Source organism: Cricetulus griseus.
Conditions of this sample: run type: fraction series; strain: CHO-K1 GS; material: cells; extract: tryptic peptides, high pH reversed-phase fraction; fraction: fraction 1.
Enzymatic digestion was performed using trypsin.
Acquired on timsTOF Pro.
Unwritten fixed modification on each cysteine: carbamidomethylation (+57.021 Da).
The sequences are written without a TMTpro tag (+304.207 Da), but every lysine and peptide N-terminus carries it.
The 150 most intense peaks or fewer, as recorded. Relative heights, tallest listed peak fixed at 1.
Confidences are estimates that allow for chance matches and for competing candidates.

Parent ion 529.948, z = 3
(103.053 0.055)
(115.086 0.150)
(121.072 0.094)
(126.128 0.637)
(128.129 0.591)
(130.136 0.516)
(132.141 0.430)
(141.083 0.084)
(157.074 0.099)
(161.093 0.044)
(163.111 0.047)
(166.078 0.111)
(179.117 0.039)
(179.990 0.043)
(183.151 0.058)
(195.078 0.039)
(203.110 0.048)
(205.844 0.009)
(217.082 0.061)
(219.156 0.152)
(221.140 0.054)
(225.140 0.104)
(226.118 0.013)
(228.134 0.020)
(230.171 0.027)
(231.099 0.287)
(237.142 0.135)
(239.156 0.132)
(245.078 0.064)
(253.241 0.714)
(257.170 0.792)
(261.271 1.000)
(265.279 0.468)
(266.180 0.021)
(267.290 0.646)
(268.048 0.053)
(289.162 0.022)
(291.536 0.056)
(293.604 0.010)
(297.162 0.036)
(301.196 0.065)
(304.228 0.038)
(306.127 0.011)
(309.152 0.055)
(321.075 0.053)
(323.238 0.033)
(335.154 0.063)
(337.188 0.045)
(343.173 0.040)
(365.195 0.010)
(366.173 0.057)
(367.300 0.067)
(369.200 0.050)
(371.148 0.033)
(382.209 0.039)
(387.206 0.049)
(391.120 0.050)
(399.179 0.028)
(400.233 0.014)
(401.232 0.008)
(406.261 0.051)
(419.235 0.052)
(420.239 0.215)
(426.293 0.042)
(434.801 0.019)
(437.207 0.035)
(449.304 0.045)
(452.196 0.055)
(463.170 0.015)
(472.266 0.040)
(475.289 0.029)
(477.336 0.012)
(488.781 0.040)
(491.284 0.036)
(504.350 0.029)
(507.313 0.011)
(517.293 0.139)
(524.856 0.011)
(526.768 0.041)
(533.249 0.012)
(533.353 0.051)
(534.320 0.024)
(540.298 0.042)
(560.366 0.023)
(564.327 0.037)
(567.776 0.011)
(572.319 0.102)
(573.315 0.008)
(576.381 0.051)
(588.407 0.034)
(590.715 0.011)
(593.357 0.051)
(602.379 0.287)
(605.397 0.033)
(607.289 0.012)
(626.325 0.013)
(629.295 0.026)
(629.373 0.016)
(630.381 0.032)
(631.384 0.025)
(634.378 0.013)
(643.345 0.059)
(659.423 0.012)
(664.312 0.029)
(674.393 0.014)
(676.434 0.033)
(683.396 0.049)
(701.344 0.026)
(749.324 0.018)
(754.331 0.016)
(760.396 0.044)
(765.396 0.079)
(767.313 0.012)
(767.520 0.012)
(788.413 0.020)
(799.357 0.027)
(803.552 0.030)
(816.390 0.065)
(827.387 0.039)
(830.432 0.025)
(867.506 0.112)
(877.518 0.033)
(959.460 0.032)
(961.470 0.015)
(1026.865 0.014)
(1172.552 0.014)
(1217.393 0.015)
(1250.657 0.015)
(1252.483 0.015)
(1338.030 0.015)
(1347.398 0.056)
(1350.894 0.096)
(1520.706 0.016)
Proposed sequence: DPLAADETAPQR
Chance of being right: 90%
Matched intensity: 27%; Bond coverage: 7 of 11; Residues whose order the peaks leave open: T8-A9, P10-R12
Marked peaks:
126.13,reporter ion
128.13,reporter ion
130.14,reporter ion
132.14,reporter ion
400.23,y(3)+
420.24,b(1)+
517.29,b(2)+
572.32,y(5)+
602.38,a(3)+
630.38,b(3)+
631.38,b(3)+ isotope
683.40,b(4)-H2O+
701.34,y(6)+
799.36,y(7)-NH3+
816.39,y(7)+